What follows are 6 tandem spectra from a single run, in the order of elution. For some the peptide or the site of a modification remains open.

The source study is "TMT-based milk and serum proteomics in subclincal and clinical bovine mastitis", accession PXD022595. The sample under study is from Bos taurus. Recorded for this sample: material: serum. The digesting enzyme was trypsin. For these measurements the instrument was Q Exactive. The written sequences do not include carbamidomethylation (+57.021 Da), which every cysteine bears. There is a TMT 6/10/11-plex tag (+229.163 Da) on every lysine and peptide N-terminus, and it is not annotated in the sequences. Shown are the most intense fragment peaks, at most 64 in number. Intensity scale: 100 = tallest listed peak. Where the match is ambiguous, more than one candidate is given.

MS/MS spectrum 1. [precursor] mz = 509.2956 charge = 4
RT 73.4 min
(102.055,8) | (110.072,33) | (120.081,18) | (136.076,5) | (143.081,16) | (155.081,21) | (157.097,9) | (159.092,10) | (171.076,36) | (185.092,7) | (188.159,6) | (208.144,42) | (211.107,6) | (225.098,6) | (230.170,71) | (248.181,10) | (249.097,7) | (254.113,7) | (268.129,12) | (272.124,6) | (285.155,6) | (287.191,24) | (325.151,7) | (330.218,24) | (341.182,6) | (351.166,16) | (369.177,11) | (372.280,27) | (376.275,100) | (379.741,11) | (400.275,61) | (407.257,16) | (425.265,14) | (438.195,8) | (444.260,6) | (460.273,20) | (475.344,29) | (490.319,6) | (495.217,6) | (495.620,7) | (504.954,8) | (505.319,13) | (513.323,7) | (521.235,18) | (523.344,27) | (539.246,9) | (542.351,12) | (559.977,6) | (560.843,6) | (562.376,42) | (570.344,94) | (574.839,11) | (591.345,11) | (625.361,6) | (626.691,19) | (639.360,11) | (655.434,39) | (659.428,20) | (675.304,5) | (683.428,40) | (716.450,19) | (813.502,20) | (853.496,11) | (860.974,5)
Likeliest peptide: GIP(ox)GLP(ox)GPP(ox)GTPGPSVK
Posterior probability: 70%
Other contenders: none of these (prob. 30%)
Matched peaks:
(102.055,8) (none) | (110.072,33) (none) | (120.081,18) (none) | (136.076,5) (none) | (143.081,16) (P(ox)G-CO internal) | (155.081,21) (GP internal) | (157.097,9) (PS-CO internal) | (159.092,10) (none) | (171.076,36) (P(ox)G internal) | (185.092,7) (PS internal) | (188.159,6) (none) | (208.144,42) (none) | (211.107,6) (PP(ox) internal) | (225.098,6) (none) | (230.170,71) (intact tag) | (248.181,10) (none) | (249.097,7) (none) | (254.113,7) (P(ox)GT-H2O internal) | (268.129,12) (P(ox)GP internal) | (272.124,6) (P(ox)GT internal) | (285.155,6) (none) | (287.191,24) (b1) | (325.151,7) (GPP(ox)G internal) | (330.218,24) (y4++) | (341.182,6) (GLP(ox)G internal) | (351.166,16) (none) | (369.177,11) (PP(ox)GT internal) | (372.280,27) (a2) | (376.275,100) (y1) | (379.741,11) (none) | (400.275,61) (b2) | (407.257,16) (y6++) | (425.265,14) (none) | (438.195,8) (P(ox)GPP(ox)G internal) | (444.260,6) (none) | (460.273,20) (none) | (475.344,29) (y2) | (490.319,6) (none) | (495.217,6) (none) | (495.620,7) (none) | (504.954,8) (none) | (505.319,13) (none) | (513.323,7) (b3) | (521.235,18) (none) | (523.344,27) (none) | (539.246,9) (P(ox)GPP(ox)GT internal) | (542.351,12) (a4) | (559.977,6) (none) | (560.843,6) (none) | (562.376,42) (y3) | (570.344,94) (b4) | (574.839,11) (none) | (591.345,11) (y10++) | (625.361,6) (none) | (626.691,19) (none) | (639.360,11) (none) | (655.434,39) (a5) | (659.428,20) (y4) | (675.304,5) (none) | (683.428,40) (b5) | (716.450,19) (y5) | (813.502,20) (y6) | (853.496,11) (b7) | (860.974,5) (none)

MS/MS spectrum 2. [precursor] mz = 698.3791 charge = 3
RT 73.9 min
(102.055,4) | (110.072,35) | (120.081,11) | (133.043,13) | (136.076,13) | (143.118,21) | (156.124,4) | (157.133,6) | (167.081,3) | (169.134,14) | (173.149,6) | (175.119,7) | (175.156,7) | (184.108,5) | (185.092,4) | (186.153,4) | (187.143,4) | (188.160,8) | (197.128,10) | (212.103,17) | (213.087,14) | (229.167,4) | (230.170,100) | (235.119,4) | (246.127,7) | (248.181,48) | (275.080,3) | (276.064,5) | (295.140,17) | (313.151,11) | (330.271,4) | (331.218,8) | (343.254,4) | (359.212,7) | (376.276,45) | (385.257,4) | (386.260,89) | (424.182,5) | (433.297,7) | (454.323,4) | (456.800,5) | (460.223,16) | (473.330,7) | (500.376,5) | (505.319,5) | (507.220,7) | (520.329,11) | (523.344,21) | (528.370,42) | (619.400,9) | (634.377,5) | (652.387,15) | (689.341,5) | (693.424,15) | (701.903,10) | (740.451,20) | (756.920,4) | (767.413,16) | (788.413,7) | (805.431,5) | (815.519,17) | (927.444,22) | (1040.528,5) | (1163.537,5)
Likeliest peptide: TPCTVTCNIPVVSGK with an M+2 precursor
Posterior probability: 45%
Other contenders: TPCTVTCN(deam)IPVVSGK with an M+1 precursor (prob. 40%); none of these (prob. 15%)
The 1 Da shift has two readings: isotope or deamidation.
Matched peaks (top candidate):
(102.055,4) (none) | (110.072,35) (none) | (120.081,11) (none) | (133.043,13) (Imm-C(cam)) | (136.076,13) (none) | (143.118,21) (none) | (156.124,4) (none) | (157.133,6) (none) | (167.081,3) (none) | (169.134,14) (none) | (173.149,6) (none) | (175.119,7) (none) | (175.156,7) (none) | (184.108,5) (none) | (185.092,4) (none) | (186.153,4) (none) | (187.143,4) (none) | (188.160,8) (none) | (197.128,10) (none) | (212.103,17) (none) | (213.087,14) (none) | (229.167,4) (none) | (230.170,100) (intact tag) | (235.119,4) (none) | (246.127,7) (none) | (248.181,48) (none) | (275.080,3) (none) | (276.064,5) (none) | (295.140,17) (none) | (313.151,11) (none) | (330.271,4) (none) | (331.218,8) (b1) | (343.254,4) (none) | (359.212,7) (none) | (376.276,45) (y1) | (385.257,4) (none) | (386.260,89) (none) | (424.182,5) (none) | (433.297,7) (y2) | (454.323,4) (none) | (456.800,5) (none) | (460.223,16) (none) | (473.330,7) (none) | (500.376,5) (none) | (505.319,5) (none) | (507.220,7) (none) | (520.329,11) (y3) | (523.344,21) (none) | (528.370,42) (none) | (619.400,9) (y4) | (634.377,5) (none) | (652.387,15) (none) | (689.341,5) (none) | (693.424,15) (none) | (701.903,10) (y11++) | (740.451,20) (none) | (756.920,4) (none) | (767.413,16) (none) | (788.413,7) (b5) | (805.431,5) (none) | (815.519,17) (y6) | (927.444,22) (none) | (1040.528,5) (none) | (1163.537,5) (b8)

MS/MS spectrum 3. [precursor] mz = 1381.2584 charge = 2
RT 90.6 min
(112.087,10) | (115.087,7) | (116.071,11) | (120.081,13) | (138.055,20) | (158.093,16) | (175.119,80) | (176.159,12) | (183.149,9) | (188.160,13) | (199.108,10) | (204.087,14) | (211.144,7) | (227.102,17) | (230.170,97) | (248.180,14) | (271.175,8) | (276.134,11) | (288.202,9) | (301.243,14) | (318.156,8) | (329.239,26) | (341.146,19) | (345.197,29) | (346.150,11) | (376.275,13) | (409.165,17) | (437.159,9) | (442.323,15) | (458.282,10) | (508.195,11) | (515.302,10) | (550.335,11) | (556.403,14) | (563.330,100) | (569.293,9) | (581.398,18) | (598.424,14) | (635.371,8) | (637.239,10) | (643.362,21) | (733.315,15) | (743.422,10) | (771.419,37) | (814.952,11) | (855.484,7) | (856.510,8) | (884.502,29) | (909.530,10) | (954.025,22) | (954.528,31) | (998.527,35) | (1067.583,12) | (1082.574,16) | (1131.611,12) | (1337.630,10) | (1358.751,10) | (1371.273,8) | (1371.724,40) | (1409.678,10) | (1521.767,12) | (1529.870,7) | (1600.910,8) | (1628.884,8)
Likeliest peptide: VLRPGSSASLTCVAPLSGVDFQLR with an M+2 precursor
Posterior probability: 90%
Chemical formula: C118[13C]4H204N33[15N]O36S; Bonds covered: 7 of 23
Matched peaks:
(112.087,10) (Imm-R-NH3) | (115.087,7) (none) | (116.071,11) (none) | (120.081,13) (Imm-F) | (138.055,20) (none) | (158.093,16) (y1-NH3) | (175.119,80) (y1) | (176.159,12) (none) | (183.149,9) (none) | (188.160,13) (none) | (199.108,10) (none) | (204.087,14) (none) | (211.144,7) (none) | (227.102,17) (none) | (230.170,97) (intact tag) | (248.180,14) (none) | (271.175,8) (y2-NH3) | (276.134,11) (none) | (288.202,9) (y2) | (301.243,14) (a1) | (318.156,8) (none) | (329.239,26) (b1) | (341.146,19) (none) | (345.197,29) (none) | (346.150,11) (none) | (376.275,13) (none) | (409.165,17) (none) | (437.159,9) (none) | (442.323,15) (b2) | (458.282,10) (none) | (508.195,11) (none) | (515.302,10) (none) | (550.335,11) (none) | (556.403,14) (none) | (563.330,100) (y4) | (569.293,9) (PLSGVD internal) | (581.398,18) (b3-NH3) | (598.424,14) (b3) | (635.371,8) (none) | (637.239,10) (none) | (643.362,21) (none) | (733.315,15) (none) | (743.422,10) (none) | (771.419,37) (none) | (814.952,11) (b14++) | (855.484,7) (none) | (856.510,8) (none) | (884.502,29) (none) | (909.530,10) (b7-NH3) | (954.025,22) (none) | (954.528,31) (b17-H2O++) | (998.527,35) (none) | (1067.583,12) (none) | (1082.574,16) (none) | (1131.611,12) (y10) | (1337.630,10) (none) | (1358.751,10) (none) | (1371.273,8) (none) | (1371.724,40) (none) | (1409.678,10) (none) | (1521.767,12) (none) | (1529.870,7) (none) | (1600.910,8) (a14) | (1628.884,8) (b14)

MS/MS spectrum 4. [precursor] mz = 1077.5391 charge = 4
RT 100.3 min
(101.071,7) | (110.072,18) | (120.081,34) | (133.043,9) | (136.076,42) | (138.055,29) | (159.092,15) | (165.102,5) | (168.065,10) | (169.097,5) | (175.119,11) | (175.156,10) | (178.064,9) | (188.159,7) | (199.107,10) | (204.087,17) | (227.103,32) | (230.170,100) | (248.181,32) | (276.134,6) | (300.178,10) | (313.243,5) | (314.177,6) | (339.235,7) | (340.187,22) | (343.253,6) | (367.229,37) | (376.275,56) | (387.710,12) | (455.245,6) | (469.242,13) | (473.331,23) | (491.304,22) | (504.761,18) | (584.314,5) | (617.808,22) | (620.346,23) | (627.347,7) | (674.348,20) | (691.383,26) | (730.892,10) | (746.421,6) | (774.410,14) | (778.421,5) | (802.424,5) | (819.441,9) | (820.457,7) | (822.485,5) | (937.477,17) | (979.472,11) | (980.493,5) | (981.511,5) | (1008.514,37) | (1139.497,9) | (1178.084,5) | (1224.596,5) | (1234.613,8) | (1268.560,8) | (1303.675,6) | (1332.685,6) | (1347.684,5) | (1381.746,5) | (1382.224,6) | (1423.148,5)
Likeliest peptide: HPYFYAPELLYYANKYNGVFQECCQAEDK with an M+2 precursor
Posterior probability: 70%
Other contenders: HPYFYAPELLYYANKYN(deam)GVFQECCQAEDK with an M+1 precursor (prob. 20%); HPYFYAPELLYYAN(deam)KYNGVFQECCQAEDK with an M+1 precursor (prob. 5%)
The 1 Da shift has two readings: isotope or deamidation.
Matched peaks (top candidate):
(101.071,7) (Imm-Q) | (110.072,18) (Imm-H) | (120.081,34) (Imm-F) | (133.043,9) (Imm-C(cam)) | (136.076,42) (Imm-Y) | (138.055,29) (none) | (159.092,15) (none) | (165.102,5) (none) | (168.065,10) (none) | (169.097,5) (AP internal) | (175.119,11) (none) | (175.156,10) (none) | (178.064,9) (none) | (188.159,7) (none) | (199.107,10) (PE-CO internal) | (204.087,17) (none) | (227.103,32) (PE internal) | (230.170,100) (intact tag) | (248.181,32) (none) | (276.134,6) (FQ internal) | (300.178,10) (none) | (313.243,5) (none) | (314.177,6) (b3++) | (339.235,7) (a1) | (340.187,22) (PEL internal) | (343.253,6) (none) | (367.229,37) (b1) | (376.275,56) (y1) | (387.710,12) (b4++) | (455.245,6) (none) | (469.242,13) (b5++) | (473.331,23) (none) | (491.304,22) (y2) | (504.761,18) (b6++) | (584.314,5) (none) | (617.808,22) (b8++) | (620.346,23) (y3) | (627.347,7) (b3) | (674.348,20) (b9++) | (691.383,26) (y4) | (730.892,10) (b10++) | (746.421,6) (a4) | (774.410,14) (b4) | (778.421,5) (none) | (802.424,5) (none) | (819.441,9) (y5) | (820.457,7) (none) | (822.485,5) (none) | (937.477,17) (b5) | (979.472,11) (y6) | (980.493,5) (none) | (981.511,5) (none) | (1008.514,37) (b6) | (1139.497,9) (y7) | (1178.084,5) (none) | (1224.596,5) (y16++) | (1234.613,8) (b8) | (1268.560,8) (none) | (1303.675,6) (b17++) | (1332.685,6) (none) | (1347.684,5) (b9) | (1381.746,5) (none) | (1382.224,6) (none) | (1423.148,5) (none)

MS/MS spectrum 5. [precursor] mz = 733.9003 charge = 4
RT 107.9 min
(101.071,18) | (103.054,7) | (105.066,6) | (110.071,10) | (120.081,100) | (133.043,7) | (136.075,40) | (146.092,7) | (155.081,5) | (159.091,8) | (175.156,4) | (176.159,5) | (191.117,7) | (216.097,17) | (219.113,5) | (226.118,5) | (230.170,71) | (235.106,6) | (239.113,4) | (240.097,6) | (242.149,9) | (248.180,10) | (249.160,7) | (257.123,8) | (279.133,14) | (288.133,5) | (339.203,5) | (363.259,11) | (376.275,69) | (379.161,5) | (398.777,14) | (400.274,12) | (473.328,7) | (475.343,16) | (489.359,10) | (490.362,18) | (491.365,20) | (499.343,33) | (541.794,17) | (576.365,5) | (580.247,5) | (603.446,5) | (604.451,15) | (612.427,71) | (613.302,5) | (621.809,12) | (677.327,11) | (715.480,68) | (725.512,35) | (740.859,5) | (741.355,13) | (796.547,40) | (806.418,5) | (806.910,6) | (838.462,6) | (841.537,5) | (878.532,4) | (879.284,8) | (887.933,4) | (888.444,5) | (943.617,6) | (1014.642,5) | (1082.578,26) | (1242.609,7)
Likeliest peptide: GLVLIAFSQYLQQCPFD(-h2o)EHVK
Posterior probability: 70%
Other contenders: GLVLIAFSQYLQQCPFDE(-h2o)HVK (prob. 15%); none of these (prob. 15%)
These differ only in where the modification sits.
Matched peaks (top candidate):
(101.071,18) (Imm-Q) | (103.054,7) (none) | (105.066,6) (none) | (110.071,10) (Imm-H) | (120.081,100) (Imm-F) | (133.043,7) (Imm-C(cam)) | (136.075,40) (Imm-Y) | (146.092,7) (none) | (155.081,5) (none) | (159.091,8) (none) | (175.156,4) (none) | (176.159,5) (none) | (191.117,7) (AF-CO internal) | (216.097,17) (SQ internal) | (219.113,5) (AF internal) | (226.118,5) (none) | (230.170,71) (intact tag) | (235.106,6) (FS internal) | (239.113,4) (none) | (240.097,6) (none) | (242.149,9) (LQ internal) | (248.180,10) (none) | (249.160,7) (none) | (257.123,8) (QQ internal) | (279.133,14) (none) | (288.133,5) (none) | (339.203,5) (none) | (363.259,11) (none) | (376.275,69) (y1) | (379.161,5) (SQY internal) | (398.777,14) (none) | (400.274,12) (b2) | (473.328,7) (none) | (475.343,16) (y2) | (489.359,10) (none) | (490.362,18) (none) | (491.365,20) (none) | (499.343,33) (b3) | (541.794,17) (y7++) | (576.365,5) (none) | (580.247,5) (none) | (603.446,5) (none) | (604.451,15) (none) | (612.427,71) (b4) | (613.302,5) (y8-NH3++) | (621.809,12) (y8++) | (677.327,11) (y9-NH3++) | (715.480,68) (none) | (725.512,35) (b5) | (740.859,5) (y10-H2O++) | (741.355,13) (y10-NH3++) | (796.547,40) (b6) | (806.418,5) (none) | (806.910,6) (none) | (838.462,6) (y5) | (841.537,5) (none) | (878.532,4) (none) | (879.284,8) (none) | (887.933,4) (y12++) | (888.444,5) (none) | (943.617,6) (b7) | (1014.642,5) (none) | (1082.578,26) (y7) | (1242.609,7) (y8)

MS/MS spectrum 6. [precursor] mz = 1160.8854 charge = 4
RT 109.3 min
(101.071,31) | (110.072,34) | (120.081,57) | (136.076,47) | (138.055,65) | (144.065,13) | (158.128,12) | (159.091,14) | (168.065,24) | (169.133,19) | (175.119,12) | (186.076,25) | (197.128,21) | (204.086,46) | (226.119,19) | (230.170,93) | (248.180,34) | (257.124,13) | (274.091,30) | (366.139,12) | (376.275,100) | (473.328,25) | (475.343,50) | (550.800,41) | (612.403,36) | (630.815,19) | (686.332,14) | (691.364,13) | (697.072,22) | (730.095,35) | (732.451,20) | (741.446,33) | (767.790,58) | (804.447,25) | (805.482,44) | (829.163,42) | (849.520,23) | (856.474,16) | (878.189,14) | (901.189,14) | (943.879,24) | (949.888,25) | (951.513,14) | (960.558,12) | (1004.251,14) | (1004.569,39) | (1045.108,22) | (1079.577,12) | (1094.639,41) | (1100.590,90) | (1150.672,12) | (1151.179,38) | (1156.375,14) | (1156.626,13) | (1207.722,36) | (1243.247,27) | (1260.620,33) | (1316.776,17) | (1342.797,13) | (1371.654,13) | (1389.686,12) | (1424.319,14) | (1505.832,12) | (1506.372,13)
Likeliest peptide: FKDLGEEHFKGLVLIAFSQYLQQCPFDEHVK with an M+1 precursor
Posterior probability: 90%
Chemical formula: C205[13C]16H336N46[15N]4O56S; Bonds covered: 15 of 30
Matched peaks:
(101.071,31) (Imm-Q) | (110.072,34) (Imm-H) | (120.081,57) (Imm-F) | (136.076,47) (Imm-Y) | (138.055,65) (none) | (144.065,13) (none) | (158.128,12) (none) | (159.091,14) (none) | (168.065,24) (none) | (169.133,19) (none) | (175.119,12) (none) | (186.076,25) (none) | (197.128,21) (none) | (204.086,46) (none) | (226.119,19) (none) | (230.170,93) (intact tag) | (248.180,34) (none) | (257.124,13) (QQ internal) | (274.091,30) (none) | (366.139,12) (none) | (376.275,100) (y1) | (473.328,25) (none) | (475.343,50) (y2) | (550.800,41) (y7++) | (612.403,36) (y3) | (630.815,19) (y8++) | (686.332,14) (y9-NH3++) | (691.364,13) (none) | (697.072,22) (b12+++) | (730.095,35) (b13+++) | (732.451,20) (none) | (741.446,33) (y4) | (767.790,58) (b14+++) | (804.447,25) (none) | (805.482,44) (b15+++) | (829.163,42) (b16+++) | (849.520,23) (b3) | (856.474,16) (y5) | (878.189,14) (b17+++) | (901.189,14) (none) | (943.879,24) (none) | (949.888,25) (b19+++) | (951.513,14) (none) | (960.558,12) (none) | (1004.251,14) (none) | (1004.569,39) (none) | (1045.108,22) (b12++) | (1079.577,12) (none) | (1094.639,41) (b13++) | (1100.590,90) (y7) | (1150.672,12) (none) | (1151.179,38) (b14++) | (1156.375,14) (p-NH3++++) | (1156.626,13) (p-NH3++++ M+1) | (1207.722,36) (b15++) | (1243.247,27) (b16++) | (1260.620,33) (y8) | (1316.776,17) (b17++) | (1342.797,13) (none) | (1371.654,13) (y9-NH3) | (1389.686,12) (none) | (1424.319,14) (b19++) | (1505.832,12) (none) | (1506.372,13) (none)